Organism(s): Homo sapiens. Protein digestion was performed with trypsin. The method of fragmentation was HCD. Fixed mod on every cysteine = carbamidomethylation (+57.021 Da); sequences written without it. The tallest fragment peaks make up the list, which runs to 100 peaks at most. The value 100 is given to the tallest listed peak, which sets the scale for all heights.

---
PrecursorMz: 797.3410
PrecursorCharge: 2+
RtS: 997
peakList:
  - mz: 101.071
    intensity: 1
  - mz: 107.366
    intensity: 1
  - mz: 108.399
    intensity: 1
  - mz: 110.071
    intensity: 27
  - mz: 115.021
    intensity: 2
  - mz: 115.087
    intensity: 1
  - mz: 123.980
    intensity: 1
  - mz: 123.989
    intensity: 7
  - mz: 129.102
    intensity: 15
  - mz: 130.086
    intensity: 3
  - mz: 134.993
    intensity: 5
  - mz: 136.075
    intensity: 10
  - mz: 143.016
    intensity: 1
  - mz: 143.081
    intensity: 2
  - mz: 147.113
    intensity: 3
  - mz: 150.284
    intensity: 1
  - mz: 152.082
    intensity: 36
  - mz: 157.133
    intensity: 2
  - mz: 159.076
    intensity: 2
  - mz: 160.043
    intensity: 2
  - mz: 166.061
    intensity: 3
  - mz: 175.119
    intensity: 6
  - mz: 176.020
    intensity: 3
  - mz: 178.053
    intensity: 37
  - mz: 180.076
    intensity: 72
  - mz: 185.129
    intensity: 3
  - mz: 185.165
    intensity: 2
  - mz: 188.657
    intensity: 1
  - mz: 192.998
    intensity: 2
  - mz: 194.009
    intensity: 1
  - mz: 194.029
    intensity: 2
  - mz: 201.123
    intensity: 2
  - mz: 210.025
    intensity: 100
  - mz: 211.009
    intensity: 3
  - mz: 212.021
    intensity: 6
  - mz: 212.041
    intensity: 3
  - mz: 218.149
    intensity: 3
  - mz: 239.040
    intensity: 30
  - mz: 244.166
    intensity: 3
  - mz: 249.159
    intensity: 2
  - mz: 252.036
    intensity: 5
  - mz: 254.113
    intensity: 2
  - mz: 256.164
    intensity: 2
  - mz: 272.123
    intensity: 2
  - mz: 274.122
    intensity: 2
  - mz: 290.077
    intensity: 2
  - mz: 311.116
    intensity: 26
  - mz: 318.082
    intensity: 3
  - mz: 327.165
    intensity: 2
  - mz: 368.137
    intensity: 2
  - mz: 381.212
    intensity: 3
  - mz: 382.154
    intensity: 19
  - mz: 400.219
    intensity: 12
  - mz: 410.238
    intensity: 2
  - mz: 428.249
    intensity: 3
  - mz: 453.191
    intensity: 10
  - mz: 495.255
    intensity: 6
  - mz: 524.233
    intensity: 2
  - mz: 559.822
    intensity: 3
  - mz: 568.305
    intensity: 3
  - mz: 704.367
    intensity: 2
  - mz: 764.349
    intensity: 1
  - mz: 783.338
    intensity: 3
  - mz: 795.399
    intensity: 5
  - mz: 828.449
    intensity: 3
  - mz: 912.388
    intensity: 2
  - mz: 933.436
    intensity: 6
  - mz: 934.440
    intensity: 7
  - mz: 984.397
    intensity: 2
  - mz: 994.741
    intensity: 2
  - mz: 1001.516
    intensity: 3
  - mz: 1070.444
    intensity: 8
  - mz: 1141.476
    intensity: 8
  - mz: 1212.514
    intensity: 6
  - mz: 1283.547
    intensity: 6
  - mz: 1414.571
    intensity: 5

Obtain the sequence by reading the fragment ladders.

Precursor at m/z 797.3410 and 2+, hence neutral mass 1592.667 Da.

Beginning at water plus a proton (19.018), read the y ions from the C-terminus:
y1 147.113: +128.095 = K
y2 218.149: +71.036 = A
y3 381.212: +163.063 = Y
y4 495.255: +114.043 = N
y6 783.338: +288.083 = a gap that fits C(+57.02) + Q (order open)
y7 912.388: +129.050 = E
y9 1070.444: +158.056 = a gap that fits A + S, or G + T (order open)
y10 1141.476: +71.032 = A
y11 1212.514: +71.038 = A
y12 1283.547: +71.033 = A
What is left from the last y ion to MH+: 310.13 = a gap that fits F + Y (order open)

b series (read from the N-terminus; start 1.007, a proton):
b1 180.076: +179.069 = H with the terminal +42.01
b2 311.116: +131.040 = M
b3 382.154: +71.038 = A
b4 453.191: +71.037 = A
b5 524.233: +71.042 = A

Result: (+42.01)-HMAAA<gap 158.056>E<gap 288.083>NYAK, incomplete where a mass is shown.

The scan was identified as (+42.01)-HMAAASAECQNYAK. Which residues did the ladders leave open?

- SA: calculated 158.069, observed 158.056
- C(+57.02)Q: calculated 288.089, observed 288.083
The peptide's calculated mass is 1592.671 Da.

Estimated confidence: firm
Annotated peaks:
ion	m/z
imm(Q)	101.071
imm(H)	110.071
int(AA-CO)	115.087
y1-H2O	129.102
y1-NH3	130.086
imm(Y)	136.075
int(AA)	143.081
y1	147.113
a1	152.082
int(AS)	159.076
b1	180.076
y2-NH3	201.123
y2	218.149
int(MAA)	274.122
int(EC)	290.077
b2	311.116
y3	381.212
b3	382.154
b4	453.191
y4	495.255
b5	524.233
y6	783.338
y7	912.388
y9	1070.444
y10	1141.476
y11	1212.514
y12	1283.547